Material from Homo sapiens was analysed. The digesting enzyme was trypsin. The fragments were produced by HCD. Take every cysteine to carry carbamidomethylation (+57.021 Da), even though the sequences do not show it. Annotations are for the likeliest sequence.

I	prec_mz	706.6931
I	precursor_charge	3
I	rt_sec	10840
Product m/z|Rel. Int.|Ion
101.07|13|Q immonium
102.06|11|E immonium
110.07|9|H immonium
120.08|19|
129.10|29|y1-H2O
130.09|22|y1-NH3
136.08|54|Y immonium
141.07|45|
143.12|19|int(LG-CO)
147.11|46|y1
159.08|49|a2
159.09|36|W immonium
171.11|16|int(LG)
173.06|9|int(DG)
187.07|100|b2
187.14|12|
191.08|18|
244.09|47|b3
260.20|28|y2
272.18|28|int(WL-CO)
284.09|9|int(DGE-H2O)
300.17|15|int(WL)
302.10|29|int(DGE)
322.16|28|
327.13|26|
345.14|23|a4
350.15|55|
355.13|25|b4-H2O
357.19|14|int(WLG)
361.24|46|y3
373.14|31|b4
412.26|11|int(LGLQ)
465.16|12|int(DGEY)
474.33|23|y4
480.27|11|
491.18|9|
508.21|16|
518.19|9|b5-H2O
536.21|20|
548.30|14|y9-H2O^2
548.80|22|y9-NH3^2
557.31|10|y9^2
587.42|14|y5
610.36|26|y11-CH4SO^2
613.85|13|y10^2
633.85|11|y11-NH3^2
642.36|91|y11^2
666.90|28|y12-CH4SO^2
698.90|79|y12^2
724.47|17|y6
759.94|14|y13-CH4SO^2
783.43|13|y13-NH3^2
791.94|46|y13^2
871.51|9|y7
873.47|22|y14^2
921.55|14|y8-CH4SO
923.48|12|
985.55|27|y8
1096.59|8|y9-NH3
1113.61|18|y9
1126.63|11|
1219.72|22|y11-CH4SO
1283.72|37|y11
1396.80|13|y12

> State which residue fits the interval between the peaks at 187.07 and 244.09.
The gap is 57.02, which matches glycine (G), residue mass 57.02.

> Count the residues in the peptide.
A total of 18 residues.

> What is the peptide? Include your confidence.
ADGEYWLGLQNM(+15.99)HLLTLK (confident, 99%)

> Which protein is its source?
Microfibril-associated glycoprotein 4 (MFAP4, P55083), residues 106 to 123.

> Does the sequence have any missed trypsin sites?
None present.

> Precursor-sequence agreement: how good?
Calc. m/z 706.6945, error -1.9 ppm.